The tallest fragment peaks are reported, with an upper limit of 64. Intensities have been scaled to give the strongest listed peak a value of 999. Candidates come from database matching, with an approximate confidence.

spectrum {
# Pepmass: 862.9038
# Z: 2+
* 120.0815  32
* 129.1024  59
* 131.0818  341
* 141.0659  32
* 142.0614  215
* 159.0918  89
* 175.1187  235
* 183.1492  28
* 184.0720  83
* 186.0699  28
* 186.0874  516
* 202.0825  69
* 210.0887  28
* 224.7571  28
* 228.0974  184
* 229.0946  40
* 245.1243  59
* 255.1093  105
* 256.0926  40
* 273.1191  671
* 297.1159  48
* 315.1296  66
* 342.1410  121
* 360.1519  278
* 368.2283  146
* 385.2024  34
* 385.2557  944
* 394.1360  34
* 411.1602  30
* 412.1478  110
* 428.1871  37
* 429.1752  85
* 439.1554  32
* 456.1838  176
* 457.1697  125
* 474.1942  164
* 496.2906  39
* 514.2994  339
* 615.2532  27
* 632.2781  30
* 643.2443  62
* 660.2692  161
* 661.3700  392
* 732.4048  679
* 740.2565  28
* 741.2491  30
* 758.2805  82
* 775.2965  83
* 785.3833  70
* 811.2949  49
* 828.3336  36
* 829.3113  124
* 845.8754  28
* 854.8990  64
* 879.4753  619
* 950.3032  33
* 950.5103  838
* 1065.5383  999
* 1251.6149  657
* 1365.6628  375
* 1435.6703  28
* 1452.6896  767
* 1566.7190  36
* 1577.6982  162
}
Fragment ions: 120.08 (immonium F); 131.08 (a1); 159.09 (immonium W); 175.12 (y1); 184.07 (int NS-H2O); 202.08 (int NS); 245.12 (a2); 255.11 (b2-H2O); 256.09 (b2-NH3); 273.12 (b2); 342.14 (b3-H2O); 360.15 (b3); 368.23 (y3-NH3); 385.26 (y3); 456.18 (b4-H2O); 457.17 (b4-NH3); 474.19 (b4); 496.29 (y4-H2O); 514.30 (y4); 632.28 (a5); 643.24 (b5-NH3); 660.27 (b5); 661.37 (y5); 732.40 (y6); 758.28 (b6-NH3); 775.30 (b6); 828.33 (b7-H2O); 829.31 (b7-NH3); 879.48 (y7); 950.51 (y8); 1065.54 (y9); 1251.61 (y10); 1365.66 (y11); 1435.67 (y12-NH3); 1452.69 (y12); 1566.72 (y13)
Assignment: [+57.0215]-TNSNWDAFAFEPIR (60%)
Measured neutral mass: 1723.793 Da

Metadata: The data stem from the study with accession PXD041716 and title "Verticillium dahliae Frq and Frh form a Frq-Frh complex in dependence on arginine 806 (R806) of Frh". The sample analysed here came from Verticillium dahliae JR2. The sample: strain: JR2; material: mycelium; medium: simulated xylem medium; time: 2 days; extract: GFP pull-down eluate. Digestion: trypsin. Which instrument? Q Exactive HF. The peak lists were processed by MaxQuant, which moves fragments of known charge to their 1+ m/z.